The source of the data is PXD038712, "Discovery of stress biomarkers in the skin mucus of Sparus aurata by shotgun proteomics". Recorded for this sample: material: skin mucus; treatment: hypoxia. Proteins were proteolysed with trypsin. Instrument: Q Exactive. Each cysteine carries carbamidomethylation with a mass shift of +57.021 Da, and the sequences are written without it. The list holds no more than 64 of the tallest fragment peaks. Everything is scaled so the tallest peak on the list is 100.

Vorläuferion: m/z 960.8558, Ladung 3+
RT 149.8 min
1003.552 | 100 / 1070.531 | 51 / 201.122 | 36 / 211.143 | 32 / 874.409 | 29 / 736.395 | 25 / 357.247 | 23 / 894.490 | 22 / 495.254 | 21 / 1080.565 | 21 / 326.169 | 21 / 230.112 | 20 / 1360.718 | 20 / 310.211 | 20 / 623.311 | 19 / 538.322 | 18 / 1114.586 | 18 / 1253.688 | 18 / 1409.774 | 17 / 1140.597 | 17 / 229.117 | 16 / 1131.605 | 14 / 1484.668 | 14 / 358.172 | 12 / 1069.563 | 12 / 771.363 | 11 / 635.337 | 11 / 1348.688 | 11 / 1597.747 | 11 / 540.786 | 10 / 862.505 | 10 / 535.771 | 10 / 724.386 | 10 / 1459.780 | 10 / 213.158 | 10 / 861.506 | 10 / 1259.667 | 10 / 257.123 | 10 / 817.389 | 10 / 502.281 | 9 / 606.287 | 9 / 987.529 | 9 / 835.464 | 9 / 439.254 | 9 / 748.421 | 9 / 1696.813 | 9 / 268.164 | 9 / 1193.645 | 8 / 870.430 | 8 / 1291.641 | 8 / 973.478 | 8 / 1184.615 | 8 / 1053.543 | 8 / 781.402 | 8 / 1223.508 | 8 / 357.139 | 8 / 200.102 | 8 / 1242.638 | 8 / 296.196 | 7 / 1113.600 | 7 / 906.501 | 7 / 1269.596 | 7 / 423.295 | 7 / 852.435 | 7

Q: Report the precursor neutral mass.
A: It comes to 2879.546 Da, via (m/z − 1.00728) × 3.

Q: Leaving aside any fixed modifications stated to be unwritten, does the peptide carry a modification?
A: Nope.

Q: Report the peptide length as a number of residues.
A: Number of residues: 26.

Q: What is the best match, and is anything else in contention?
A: DIPIVIDADGLWLVTQQPAVIQGYQK
Estimated confidence: 99%

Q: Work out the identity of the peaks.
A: 495.254 y4, 623.311 y5 +Q, 736.395 y6 +I, 835.464 y7 +V, 906.501 y8 +A, 1003.552 y9 +P, 502.281 y9++, 1131.605 y10 +Q, 1259.667 y11 +Q, 1360.718 y12 +T, 1459.780 y13 +V, 229.117 b2 +DI, 326.169 b3 +P, 439.254 b4 +I, 538.322 b5 +V, 606.287 y5-NH3, 1114.586 y10-NH3, 1242.638 y11-NH3, 748.421 b7-H2O, 201.122 a2, 211.143 int. IP, 213.158 int. IV, 230.112 int. TQ, 257.123 int. QQ, 268.164 int. PAV, 310.211 int. PIV, 358.172 int. TQQ, 423.295 int. IPIV

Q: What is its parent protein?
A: ATP-dependent (S)-NAD(P)H-hydrate dehydratase (NAXD, A0A671WA51), residues 452 to 477.

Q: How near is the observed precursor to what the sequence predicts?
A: The calculated m/z equals 960.8550; accordingly, the error equals +0.8 ppm.